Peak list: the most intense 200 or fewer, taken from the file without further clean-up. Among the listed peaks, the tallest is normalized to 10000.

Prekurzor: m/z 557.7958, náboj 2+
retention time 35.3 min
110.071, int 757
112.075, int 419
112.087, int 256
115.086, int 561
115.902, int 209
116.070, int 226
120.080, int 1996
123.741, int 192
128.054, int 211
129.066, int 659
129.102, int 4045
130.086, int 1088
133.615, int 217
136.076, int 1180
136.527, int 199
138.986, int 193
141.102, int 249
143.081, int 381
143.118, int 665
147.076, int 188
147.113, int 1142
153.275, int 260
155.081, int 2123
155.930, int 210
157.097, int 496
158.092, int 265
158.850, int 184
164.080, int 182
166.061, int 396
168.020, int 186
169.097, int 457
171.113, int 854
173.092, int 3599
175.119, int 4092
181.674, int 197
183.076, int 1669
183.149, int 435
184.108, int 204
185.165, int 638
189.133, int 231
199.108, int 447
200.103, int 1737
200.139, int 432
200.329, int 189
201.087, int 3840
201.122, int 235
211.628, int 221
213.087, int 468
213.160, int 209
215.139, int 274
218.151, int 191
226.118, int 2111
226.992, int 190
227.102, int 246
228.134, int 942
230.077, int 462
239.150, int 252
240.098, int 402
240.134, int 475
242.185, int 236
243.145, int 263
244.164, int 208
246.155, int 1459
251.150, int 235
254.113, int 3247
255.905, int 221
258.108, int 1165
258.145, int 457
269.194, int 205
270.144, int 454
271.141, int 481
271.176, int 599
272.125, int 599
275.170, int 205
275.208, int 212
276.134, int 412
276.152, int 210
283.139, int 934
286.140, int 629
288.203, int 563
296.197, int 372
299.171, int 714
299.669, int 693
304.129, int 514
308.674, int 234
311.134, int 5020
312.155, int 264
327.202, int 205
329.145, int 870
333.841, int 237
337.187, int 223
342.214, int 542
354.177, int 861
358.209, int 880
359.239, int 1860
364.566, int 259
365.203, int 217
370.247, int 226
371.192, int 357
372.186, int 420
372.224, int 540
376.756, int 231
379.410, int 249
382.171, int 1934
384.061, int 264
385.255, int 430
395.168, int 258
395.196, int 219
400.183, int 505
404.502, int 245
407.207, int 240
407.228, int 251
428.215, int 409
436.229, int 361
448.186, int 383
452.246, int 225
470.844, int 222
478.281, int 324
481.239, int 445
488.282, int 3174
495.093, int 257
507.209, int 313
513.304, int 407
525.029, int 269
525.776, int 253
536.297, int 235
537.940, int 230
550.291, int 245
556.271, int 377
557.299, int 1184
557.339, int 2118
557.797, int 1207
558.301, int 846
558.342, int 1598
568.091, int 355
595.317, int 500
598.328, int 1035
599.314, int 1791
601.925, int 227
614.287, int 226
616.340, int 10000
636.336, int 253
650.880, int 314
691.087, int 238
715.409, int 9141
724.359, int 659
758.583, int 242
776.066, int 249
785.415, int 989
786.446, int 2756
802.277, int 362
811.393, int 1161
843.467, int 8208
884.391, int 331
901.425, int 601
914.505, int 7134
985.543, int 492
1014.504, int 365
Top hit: EAAGAVQELAR
Assignment confidence: almost certain
Modifications: none
Monoisotopic mass: 1113.5778 Da
Precursor error: -0.7 ppm
Backbone bonds with an ion: 10 of 10
From protein: ProSAAS (PCSK1N, Q9UHG2)
Location: 67-77
Protein's organism: Homo sapiens
Neutral mass: 1113.577 Da
Peak labels:
* 175.119 = y1
* 246.155 = y2
* 359.239 = y3
* 488.282 = y4
* 616.340 = y5
* 308.674 = y5^2+
* 715.409 = y6
* 358.209 = y6^2+
* 786.446 = y7
* 843.467 = y8
* 914.505 = y9
* 985.543 = y10
* 201.087 = b2
* 272.125 = b3
* 329.145 = b4
* 400.183 = b5
* 158.092 = y1-NH3
* 342.214 = y3-NH3
* 598.328 = y5-H2O
* 599.314 = y5-NH3
* 299.669 = y5-H2O^2+
* 183.076 = b2-H2O
* 254.113 = b3-H2O
* 311.134 = b4-H2O
* 382.171 = b5-H2O
* 481.239 = b6-H2O
* 173.092 = a2
* 372.186 = a5
* 557.797 = parent^2+
* 115.086 = internal AA-CO
* 129.066 = internal AG
* 143.081 = internal AA
* 143.118 = internal AV-CO
* 171.113 = internal AV
* 200.103 = internal AAG
* 200.139 = internal VQ-CO
* 228.134 = internal VQ
* 240.098 = internal QE-H2O
* 258.108 = internal QE
* 271.141 = internal AAGA
* 299.171 = internal AVQ
* 371.192 = internal QEL
* 428.215 = internal AVQE
* 112.087 = R-NH3 immonium
* 558.301 = parent^2+ 13C

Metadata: The sample originates from Homo sapiens. The sample: clinical group: histologically normal; time: adult; material: frontal cortex; extract: basic reversed-phase peptide fractionation; method: basic reversed-phase fractionation, LTQ Orbitrap Elite; fraction: 09. Fragmentation by HCD.